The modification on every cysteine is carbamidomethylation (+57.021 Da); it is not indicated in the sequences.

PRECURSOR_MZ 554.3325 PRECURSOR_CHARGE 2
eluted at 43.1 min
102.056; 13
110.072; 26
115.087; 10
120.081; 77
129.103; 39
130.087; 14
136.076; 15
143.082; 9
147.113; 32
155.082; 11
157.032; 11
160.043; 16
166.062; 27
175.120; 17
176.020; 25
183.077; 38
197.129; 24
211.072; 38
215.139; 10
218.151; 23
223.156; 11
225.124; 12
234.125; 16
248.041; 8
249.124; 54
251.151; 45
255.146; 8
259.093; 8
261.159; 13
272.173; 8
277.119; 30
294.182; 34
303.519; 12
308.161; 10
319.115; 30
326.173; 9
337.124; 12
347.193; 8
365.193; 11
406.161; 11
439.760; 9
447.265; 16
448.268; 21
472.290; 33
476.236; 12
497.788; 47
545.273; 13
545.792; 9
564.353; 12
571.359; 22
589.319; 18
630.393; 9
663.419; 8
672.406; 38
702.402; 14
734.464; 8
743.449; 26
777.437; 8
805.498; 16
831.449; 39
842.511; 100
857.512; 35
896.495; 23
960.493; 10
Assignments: y1 +K at 147.11 | y2 +A at 218.15 | y8 at 857.51 | y9++ +H at 497.79 | b2 +IH at 251.15 | b3 +N at 365.19 | y1-H2O at 129.10 | y1-NH3 at 130.09 | a2 at 223.16 | imm. E at 102.06 | imm. H at 110.07
Call: IHNIGELIAK
Posterior probability: 0.99
Modified residues: none
Calculated monoisotopic mass: 1106.6448 Da
Matched intensity: 22%
Bonds covered: 5 of 9
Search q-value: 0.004
Protein: Pyruvate kinase (pyk, A0ABT6TFE9)
Protein positions: 468-477
Observed mass: 1106.650 Da

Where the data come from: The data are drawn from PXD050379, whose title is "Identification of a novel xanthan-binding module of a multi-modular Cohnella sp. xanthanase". This sample is of Cohnella sp. origin. Protease for the digest: trypsin. Spectra from Q Exactive HF, fragmentation method HCD.